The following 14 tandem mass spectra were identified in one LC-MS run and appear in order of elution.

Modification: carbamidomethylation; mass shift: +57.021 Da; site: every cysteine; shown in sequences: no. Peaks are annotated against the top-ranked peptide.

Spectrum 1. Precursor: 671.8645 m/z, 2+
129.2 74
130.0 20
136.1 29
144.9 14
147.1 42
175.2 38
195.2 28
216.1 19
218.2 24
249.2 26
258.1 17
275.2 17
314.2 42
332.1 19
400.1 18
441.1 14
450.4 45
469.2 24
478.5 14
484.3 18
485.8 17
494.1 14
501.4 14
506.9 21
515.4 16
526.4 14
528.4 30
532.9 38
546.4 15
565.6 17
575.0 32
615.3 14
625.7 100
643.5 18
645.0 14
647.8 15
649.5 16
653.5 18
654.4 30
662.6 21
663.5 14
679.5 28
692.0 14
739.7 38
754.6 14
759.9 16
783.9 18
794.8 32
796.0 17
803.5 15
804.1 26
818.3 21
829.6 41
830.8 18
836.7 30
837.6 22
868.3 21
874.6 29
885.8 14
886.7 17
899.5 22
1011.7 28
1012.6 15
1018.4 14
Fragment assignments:
m/z 147.1: y1
m/z 218.2: y2
m/z 874.6: y8
m/z 1011.7: y9
m/z 575.0: y10++
m/z 643.5: y11++
m/z 195.2: b2
m/z 332.1: b3
m/z 469.2: b4
m/z 899.5: b8
m/z 450.4: b8++
m/z 129.2: y1-H2O
m/z 314.2: b3-H2O
Peptide: GHHHSTIEILAK
ID confidence: 0.99
Precursor error: -0.7 ppm; Backbone bonds with an ion: 7 of 11

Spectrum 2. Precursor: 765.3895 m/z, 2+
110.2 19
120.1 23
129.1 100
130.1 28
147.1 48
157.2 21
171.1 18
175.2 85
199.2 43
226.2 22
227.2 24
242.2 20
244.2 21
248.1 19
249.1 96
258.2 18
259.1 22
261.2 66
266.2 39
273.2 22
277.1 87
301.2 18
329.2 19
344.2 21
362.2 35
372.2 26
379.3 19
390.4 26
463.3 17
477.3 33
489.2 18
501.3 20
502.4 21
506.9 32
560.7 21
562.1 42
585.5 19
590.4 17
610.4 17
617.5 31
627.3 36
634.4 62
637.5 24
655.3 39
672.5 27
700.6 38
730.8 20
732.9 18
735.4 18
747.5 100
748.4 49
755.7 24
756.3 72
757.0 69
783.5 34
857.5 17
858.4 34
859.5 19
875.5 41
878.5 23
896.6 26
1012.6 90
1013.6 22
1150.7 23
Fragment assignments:
m/z 147.1: y1
m/z 261.2: y2
m/z 463.3: y4
m/z 634.4: y6
m/z 747.5: y7
m/z 875.5: y8
m/z 1012.6: y9
m/z 506.9: y9++
m/z 277.1: b2
m/z 390.4: b3
m/z 655.3: b5
m/z 783.5: b6
m/z 896.6: b7
m/z 477.3: b8++
m/z 129.1: y1-H2O
m/z 244.2: y2-NH3
m/z 344.2: y3-H2O
m/z 857.5: y8-H2O
m/z 259.1: b2-H2O
m/z 372.2: b3-H2O
m/z 501.3: b4-NH3
m/z 637.5: b5-H2O
m/z 878.5: b7-H2O
m/z 249.1: a2
m/z 362.2: y3 or a3
m/z 627.3: y11++ or a5
m/z 756.3: precursor-H2O++
m/z 110.2: imm. H
m/z 120.1: imm. F
m/z 748.4: y7 13C
m/z 1013.6: y9 13C
Peptide: EFLQHQLGNTTNK
ID confidence: 0.99
Precursor error: +0.7 ppm; Backbone bonds with an ion: 10 of 12

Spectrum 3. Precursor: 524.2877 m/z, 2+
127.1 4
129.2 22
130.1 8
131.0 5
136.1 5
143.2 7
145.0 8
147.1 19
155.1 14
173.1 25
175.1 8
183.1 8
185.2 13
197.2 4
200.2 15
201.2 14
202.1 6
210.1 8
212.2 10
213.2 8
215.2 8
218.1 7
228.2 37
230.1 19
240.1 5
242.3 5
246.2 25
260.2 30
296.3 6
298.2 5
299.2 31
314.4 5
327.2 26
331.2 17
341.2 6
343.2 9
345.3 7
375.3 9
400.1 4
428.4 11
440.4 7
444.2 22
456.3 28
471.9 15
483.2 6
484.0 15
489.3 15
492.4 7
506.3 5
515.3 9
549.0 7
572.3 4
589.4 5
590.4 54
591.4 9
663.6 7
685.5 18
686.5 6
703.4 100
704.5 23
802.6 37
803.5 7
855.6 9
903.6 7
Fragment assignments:
m/z 147.1: y1
m/z 260.2: y2
m/z 375.3: y3
m/z 489.3: y4
m/z 590.4: y5
m/z 703.4: y6
m/z 802.6: y7
m/z 903.6: y8
m/z 145.0: b2
m/z 246.2: b3
m/z 345.3: b4
m/z 129.2: y1-H2O
m/z 242.3: y2-H2O
m/z 572.3: y5-H2O
m/z 127.1: b2-H2O
m/z 228.2: b3-H2O
m/z 327.2: b4-H2O
m/z 440.4: b5-H2O
m/z 218.1: a3
m/z 515.3: precursor-H2O++
m/z 591.4: y5 13C
m/z 704.5: y6 13C
m/z 803.5: y7 13C
Peptide: SGTVLTNDLK
ID confidence: 0.99
Precursor error: +0.1 ppm; Backbone bonds with an ion: 8 of 9

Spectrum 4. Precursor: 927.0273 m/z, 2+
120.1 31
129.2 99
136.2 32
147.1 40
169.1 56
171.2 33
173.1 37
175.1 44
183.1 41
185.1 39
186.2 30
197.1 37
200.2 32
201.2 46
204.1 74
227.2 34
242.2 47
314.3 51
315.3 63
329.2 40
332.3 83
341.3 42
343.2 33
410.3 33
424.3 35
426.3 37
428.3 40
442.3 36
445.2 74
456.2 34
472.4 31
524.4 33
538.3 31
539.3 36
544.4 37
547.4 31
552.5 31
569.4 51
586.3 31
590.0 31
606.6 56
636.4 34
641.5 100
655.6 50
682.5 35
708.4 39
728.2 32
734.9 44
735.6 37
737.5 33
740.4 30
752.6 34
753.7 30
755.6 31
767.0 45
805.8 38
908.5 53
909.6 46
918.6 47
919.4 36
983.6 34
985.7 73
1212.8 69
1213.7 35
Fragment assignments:
m/z 147.1: y1
m/z 204.1: y2
m/z 332.3: y3
m/z 445.2: y4
m/z 544.4: y5
m/z 641.5: y6
m/z 755.6: y7
m/z 983.6: y9
m/z 329.2: b3
m/z 442.3: b4
m/z 985.7: b9
m/z 1212.8: b11
m/z 129.2: y1-H2O
m/z 737.5: y7-H2O
m/z 424.3: b4-H2O
m/z 1213.7: b11 13C
Peptide: KSILNSNLDLNPVLQGK
ID confidence: 0.99
Precursor error: -1.0 ppm; Backbone bonds with an ion: 11 of 16

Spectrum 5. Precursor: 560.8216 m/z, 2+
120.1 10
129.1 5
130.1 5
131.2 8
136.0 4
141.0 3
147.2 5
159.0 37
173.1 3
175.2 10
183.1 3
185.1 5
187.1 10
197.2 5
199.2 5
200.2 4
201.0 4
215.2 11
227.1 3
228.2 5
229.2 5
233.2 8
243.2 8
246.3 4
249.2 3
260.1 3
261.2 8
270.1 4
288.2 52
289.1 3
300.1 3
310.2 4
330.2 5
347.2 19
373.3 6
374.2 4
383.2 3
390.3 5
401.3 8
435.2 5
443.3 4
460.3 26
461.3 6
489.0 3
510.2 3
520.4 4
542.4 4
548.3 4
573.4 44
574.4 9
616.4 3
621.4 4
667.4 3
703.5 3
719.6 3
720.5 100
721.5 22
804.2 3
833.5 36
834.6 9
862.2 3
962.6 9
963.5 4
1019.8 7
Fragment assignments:
m/z 175.2: y1
m/z 246.3: y2
m/z 347.2: y3
m/z 460.3: y4
m/z 573.4: y5
m/z 720.5: y6
m/z 833.5: y7
m/z 962.6: y8
m/z 1019.8: y9
m/z 159.0: b2
m/z 288.2: b3
m/z 401.3: b4
m/z 548.3: b5
m/z 228.2: y2-H2O
m/z 330.2: y3-NH3
m/z 443.3: y4-NH3
m/z 703.5: y6-NH3
m/z 141.0: b2-H2O
m/z 270.1: b3-H2O
m/z 383.2: b4-H2O
m/z 131.2: a2
m/z 260.1: a3
m/z 373.3: a4
m/z 120.1: imm. F
m/z 461.3: y4 13C
m/z 574.4: y5 13C
m/z 721.5: y6 13C
m/z 834.6: y7 13C
m/z 963.5: y8 13C
Peptide: TGEIFLITAR
ID confidence: 0.99
Precursor error: -0.1 ppm; Backbone bonds with an ion: 9 of 9

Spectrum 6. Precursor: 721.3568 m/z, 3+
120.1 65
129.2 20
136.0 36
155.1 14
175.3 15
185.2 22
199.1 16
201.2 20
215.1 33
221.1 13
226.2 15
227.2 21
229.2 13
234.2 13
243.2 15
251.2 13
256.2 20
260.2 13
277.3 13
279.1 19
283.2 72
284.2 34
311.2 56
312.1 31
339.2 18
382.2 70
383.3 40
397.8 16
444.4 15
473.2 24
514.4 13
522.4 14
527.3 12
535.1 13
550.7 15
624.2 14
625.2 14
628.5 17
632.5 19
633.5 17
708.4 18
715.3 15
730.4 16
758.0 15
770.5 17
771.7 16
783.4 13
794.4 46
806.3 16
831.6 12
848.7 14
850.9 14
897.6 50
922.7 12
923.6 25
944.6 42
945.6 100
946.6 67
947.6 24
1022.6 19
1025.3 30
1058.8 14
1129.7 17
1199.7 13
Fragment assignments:
m/z 175.3: y1
m/z 794.4: y6
m/z 397.8: y6++
m/z 923.6: y7
m/z 1022.6: y8
m/z 1025.3: y18++
m/z 783.4: b8 or y13++
m/z 897.6: y15++ or b9
m/z 120.1: imm. F
Peptide: IPGTPMADNKDVEPFDFIR
ID confidence: 0.99
Precursor error: -1.3 ppm; Backbone bonds with an ion: 5 of 18

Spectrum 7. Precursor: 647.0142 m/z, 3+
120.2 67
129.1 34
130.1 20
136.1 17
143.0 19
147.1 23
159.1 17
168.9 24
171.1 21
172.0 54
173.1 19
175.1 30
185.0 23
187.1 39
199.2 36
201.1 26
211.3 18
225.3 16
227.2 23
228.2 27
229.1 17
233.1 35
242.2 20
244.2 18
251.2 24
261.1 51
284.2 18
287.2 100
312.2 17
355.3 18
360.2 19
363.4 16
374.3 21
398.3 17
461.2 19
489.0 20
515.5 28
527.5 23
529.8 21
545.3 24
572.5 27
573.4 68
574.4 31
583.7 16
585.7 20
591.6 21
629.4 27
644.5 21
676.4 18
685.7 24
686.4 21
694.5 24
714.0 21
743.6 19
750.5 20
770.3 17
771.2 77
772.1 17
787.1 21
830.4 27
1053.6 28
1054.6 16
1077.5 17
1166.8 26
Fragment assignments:
m/z 147.1: y1
m/z 261.1: y2
m/z 360.2: y3
m/z 1053.6: y9
m/z 527.5: y9++
m/z 1166.8: y10
m/z 714.0: y12++
m/z 172.0: b2
m/z 287.2: b3
m/z 129.1: y1-H2O
m/z 244.2: y2-NH3
m/z 120.2: imm. F
m/z 1054.6: y9 13C
Peptide: NGDILFLIADQEHIVNK
ID confidence: 0.99
Precursor error: -0.2 ppm; Backbone bonds with an ion: 8 of 16

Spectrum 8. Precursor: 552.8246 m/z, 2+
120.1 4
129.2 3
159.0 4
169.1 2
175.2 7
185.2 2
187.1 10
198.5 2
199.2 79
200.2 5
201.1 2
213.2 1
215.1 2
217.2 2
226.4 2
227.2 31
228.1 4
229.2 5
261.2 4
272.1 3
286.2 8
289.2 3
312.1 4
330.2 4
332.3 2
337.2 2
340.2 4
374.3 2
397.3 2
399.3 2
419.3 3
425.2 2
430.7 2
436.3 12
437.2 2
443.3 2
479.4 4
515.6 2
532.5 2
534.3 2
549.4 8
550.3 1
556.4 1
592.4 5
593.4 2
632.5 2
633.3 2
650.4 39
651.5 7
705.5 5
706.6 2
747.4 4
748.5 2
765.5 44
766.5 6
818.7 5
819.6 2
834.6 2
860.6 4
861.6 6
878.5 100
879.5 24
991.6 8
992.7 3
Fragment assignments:
m/z 175.2: y1
m/z 289.2: y2
m/z 436.3: y3
m/z 549.4: y4
m/z 650.4: y5
m/z 765.5: y6
m/z 878.5: y7
m/z 991.6: y8
m/z 227.2: b2
m/z 340.2: b3
m/z 556.4: b5
m/z 272.1: y2-NH3
m/z 419.3: y3-NH3
m/z 632.5: y5-H2O
m/z 633.3: y5-NH3
m/z 747.4: y6-H2O
m/z 860.6: y7-H2O
m/z 861.6: y7-NH3
m/z 199.2: a2
m/z 120.1: imm. F
m/z 437.2: y3 13C
m/z 550.3: y4 13C
m/z 766.5: y6 13C
m/z 879.5: y7 13C
m/z 992.7: y8 13C
Peptide: LILDTLFNR
ID confidence: 0.99
Precursor error: +0.7 ppm; Backbone bonds with an ion: 8 of 8

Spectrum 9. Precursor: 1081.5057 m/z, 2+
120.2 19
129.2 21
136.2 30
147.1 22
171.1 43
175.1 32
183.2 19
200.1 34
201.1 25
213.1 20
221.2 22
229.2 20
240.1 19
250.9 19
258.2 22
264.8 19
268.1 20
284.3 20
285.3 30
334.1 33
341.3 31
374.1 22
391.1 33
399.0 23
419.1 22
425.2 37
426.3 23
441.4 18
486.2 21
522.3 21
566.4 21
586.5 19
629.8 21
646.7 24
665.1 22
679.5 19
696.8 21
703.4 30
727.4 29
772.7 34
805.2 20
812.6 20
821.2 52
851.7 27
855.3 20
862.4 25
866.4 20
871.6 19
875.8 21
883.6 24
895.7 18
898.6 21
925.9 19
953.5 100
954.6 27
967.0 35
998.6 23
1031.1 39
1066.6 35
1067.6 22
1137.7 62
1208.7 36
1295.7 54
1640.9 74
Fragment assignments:
m/z 175.1: y1
m/z 425.2: y3
m/z 703.4: y5
m/z 866.4: y6
m/z 953.5: y7
m/z 1066.6: y8
m/z 1137.7: y9
m/z 1208.7: y10
m/z 1295.7: y11
m/z 772.7: y13++
m/z 1640.9: y14
m/z 821.2: y14++
m/z 871.6: y15++
m/z 221.2: b2
m/z 334.1: b3
m/z 522.3: b5
m/z 954.6: b9
m/z 120.2: imm. F
m/z 1067.6: y8 13C
Peptide: YGISTPTFSAAISYYDSYR
ID confidence: 0.99
Precursor error: -1.6 ppm; Backbone bonds with an ion: 14 of 18

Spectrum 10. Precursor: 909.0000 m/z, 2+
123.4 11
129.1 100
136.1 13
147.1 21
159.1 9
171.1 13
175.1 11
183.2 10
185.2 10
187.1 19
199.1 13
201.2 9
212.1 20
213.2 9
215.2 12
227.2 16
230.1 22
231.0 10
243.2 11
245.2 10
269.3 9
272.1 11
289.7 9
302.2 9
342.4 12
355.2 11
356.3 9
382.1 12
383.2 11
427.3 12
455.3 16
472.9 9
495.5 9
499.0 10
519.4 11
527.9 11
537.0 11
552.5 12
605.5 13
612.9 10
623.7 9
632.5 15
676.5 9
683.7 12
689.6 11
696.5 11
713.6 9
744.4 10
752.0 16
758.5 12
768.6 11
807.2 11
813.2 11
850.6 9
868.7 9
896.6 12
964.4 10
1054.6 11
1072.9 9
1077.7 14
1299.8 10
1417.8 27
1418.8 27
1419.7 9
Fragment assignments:
m/z 147.1: y1
m/z 519.4: y4
m/z 632.5: y5
m/z 1417.8: y12
m/z 171.1: b2
m/z 272.1: b3
m/z 129.1: y1-H2O
m/z 382.1: b4-H2O
m/z 1054.6: b10-H2O
m/z 1418.8: y12 13C
Peptide: LGTKPDELMSILQLMK
ID confidence: 0.99
Precursor error: +0.9 ppm; Backbone bonds with an ion: 6 of 15

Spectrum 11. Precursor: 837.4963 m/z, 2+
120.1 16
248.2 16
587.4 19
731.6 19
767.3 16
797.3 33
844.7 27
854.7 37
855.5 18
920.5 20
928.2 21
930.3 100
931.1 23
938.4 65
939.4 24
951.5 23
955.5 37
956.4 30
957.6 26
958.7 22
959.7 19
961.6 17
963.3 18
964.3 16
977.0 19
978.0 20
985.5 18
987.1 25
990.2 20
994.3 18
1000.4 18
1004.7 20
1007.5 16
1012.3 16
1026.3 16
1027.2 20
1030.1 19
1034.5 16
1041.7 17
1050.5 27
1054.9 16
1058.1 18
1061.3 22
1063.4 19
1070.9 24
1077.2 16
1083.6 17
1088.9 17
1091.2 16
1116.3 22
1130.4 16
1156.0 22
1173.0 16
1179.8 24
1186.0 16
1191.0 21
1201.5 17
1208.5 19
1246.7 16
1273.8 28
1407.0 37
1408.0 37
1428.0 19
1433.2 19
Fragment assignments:
m/z 248.2: y2
m/z 731.6: y7
m/z 844.7: y8
m/z 957.6: y9
m/z 1070.9: y10
m/z 1186.0: y11
m/z 587.4: b5-NH3 or y5
m/z 120.1: imm. F
Peptide: IFNNDLLISGIILTK
ID confidence: 0.90
Precursor error: +1.0 ppm; Backbone bonds with an ion: 6 of 14

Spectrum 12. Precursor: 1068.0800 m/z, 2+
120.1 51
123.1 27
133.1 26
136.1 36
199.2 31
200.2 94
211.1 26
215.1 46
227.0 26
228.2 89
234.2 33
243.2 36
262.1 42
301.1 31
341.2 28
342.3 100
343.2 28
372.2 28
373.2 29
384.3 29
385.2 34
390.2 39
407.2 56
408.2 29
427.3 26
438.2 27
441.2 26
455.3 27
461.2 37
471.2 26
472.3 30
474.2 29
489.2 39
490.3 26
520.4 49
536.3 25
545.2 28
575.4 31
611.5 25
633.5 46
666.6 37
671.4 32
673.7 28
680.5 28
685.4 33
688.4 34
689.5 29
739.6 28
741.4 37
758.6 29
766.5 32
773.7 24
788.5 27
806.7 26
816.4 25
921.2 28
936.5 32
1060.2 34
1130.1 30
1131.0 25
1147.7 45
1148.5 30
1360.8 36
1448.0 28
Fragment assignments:
m/z 407.2: y3
m/z 520.4: y4
m/z 633.5: y5
m/z 1147.7: y10
m/z 1360.8: y13
m/z 1448.0: y14
m/z 228.2: b2
m/z 342.3: b3
m/z 489.2: b4
m/z 688.4: b6
m/z 211.1: b2-NH3
m/z 471.2: b4-H2O
m/z 472.3: b4-NH3
m/z 671.4: b6-NH3
m/z 200.2: a2
m/z 120.1: imm. F
m/z 1148.5: y10 13C
Peptide: NINFQASGGVASLQDIIFLK
ID confidence: 0.90
Precursor error: +1.5 ppm; Backbone bonds with an ion: 9 of 19

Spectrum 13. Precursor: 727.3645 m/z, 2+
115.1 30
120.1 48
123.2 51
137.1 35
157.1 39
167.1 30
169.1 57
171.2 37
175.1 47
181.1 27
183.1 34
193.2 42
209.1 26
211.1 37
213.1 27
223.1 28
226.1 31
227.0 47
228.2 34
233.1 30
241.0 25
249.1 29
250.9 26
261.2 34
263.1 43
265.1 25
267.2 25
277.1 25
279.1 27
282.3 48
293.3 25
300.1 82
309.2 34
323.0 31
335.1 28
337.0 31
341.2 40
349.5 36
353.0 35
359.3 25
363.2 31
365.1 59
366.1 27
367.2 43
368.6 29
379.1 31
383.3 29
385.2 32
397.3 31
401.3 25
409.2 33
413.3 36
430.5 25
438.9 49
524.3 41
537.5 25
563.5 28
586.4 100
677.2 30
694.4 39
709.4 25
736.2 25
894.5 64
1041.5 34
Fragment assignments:
m/z 175.1: y1
m/z 563.5: y4
m/z 694.4: y5
m/z 894.5: y7
m/z 1041.5: y8
m/z 300.1: b3
m/z 413.3: b4
m/z 677.2: y5-NH3
m/z 157.1: a2 or y1-H2O
m/z 120.1: imm. F
Peptide: ALDLFSLMMQER
ID confidence: 0.99
Precursor error: +2.7 ppm; Backbone bonds with an ion: 6 of 11

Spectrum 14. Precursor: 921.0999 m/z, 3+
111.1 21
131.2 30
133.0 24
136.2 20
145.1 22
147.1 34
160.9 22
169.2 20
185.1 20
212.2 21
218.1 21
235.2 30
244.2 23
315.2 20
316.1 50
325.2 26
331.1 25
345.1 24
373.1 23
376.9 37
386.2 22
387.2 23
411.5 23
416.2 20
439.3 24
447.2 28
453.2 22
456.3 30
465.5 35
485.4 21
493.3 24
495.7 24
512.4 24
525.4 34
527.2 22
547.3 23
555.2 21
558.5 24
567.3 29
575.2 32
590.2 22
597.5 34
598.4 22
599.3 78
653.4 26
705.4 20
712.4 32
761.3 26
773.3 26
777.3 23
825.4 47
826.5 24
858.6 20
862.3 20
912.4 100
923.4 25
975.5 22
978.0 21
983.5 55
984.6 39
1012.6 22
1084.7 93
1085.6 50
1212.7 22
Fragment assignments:
m/z 147.1: y1
m/z 439.3: y3
m/z 599.3: y4
m/z 712.4: y5
m/z 825.4: y6
m/z 912.4: y7
m/z 983.5: y8
m/z 1084.7: y9
m/z 1212.7: y10
m/z 316.1: b3
m/z 447.2: b4
m/z 761.3: b7
m/z 862.3: b8
m/z 975.5: b9
m/z 653.4: b12++
m/z 185.1: b2-H2O
m/z 136.2: imm. Y
m/z 826.5: y6 13C
m/z 984.6: y8 13C
m/z 1085.6: y9 13C
Peptide: SDLMGEQTILCGMLQTASLLCYEK
ID confidence: 0.99
Precursor error: -2.3 ppm; Backbone bonds with an ion: 15 of 23

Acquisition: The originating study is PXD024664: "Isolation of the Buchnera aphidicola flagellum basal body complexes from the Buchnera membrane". Sample species: Buchnera aphidicola str. APS (Acyrthosiphon pisum). Sample details: strain: APS (symbiont of Acyrthosiphon pisum); material: Buchnera cells isolated from pea aphids; host: Acyrthosiphon pisum line LSR1, 4th instar. Digestion was done with trypsin. The spectra were recorded on Orbitrap Fusion. Fragment tolerance: 0.5 m/z.